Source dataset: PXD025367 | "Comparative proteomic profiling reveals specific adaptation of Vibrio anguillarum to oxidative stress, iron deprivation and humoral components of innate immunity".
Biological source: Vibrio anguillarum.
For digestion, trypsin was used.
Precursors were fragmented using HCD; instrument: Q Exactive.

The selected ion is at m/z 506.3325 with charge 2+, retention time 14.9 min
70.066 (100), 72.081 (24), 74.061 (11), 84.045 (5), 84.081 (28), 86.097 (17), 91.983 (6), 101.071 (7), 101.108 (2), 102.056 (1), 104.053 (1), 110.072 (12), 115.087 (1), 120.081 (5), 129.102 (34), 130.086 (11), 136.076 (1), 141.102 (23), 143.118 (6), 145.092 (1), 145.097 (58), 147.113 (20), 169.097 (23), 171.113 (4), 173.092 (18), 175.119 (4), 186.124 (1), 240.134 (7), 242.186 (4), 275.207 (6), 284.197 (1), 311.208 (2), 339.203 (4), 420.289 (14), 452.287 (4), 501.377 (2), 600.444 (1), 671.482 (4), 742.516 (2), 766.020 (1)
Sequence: TAPAAVLLKK
Assignment confidence: almost certain
Next best: nothing close
Modified residues: none
Formula: C47H86N12O12
Calculated mass: 1010.6488 Da
Precursor error: +1.6 ppm
Matched intensity: 90%
Species: Vibrio anguillarum
Precursor neutral mass: 1010.650 Da
Matched peaks:
70.066 100 imm P
72.081 24 imm V
74.061 11 a1
84.045 5 unknown
84.081 28 imm K-NH3
86.097 17 imm L/I
91.983 6 unknown
101.071 7 unknown
101.108 2 imm K
102.056 1 unknown
104.053 1 unknown
110.072 12 unknown
115.087 1 unknown
120.081 5 unknown
129.102 34 y1-H2O
130.086 11 y1-NH3
136.076 1 unknown
141.102 23 int AP-CO
143.118 6 int AV-CO
145.092 1 unknown
145.097 58 a2
147.113 20 y1
169.097 23 int AP
171.113 4 int AV
173.092 18 b2
175.119 4 unknown
186.124 1 unknown
240.134 7 int APA
242.186 4 int LK
275.207 6 y2
284.197 1 int AVL
311.208 2 unknown
339.203 4 int PAAV
420.289 14 y8²⁺
452.287 4 int PAAVL
501.377 2 y4
600.444 1 y5
671.482 4 y6
742.516 2 y7
766.020 1 unknown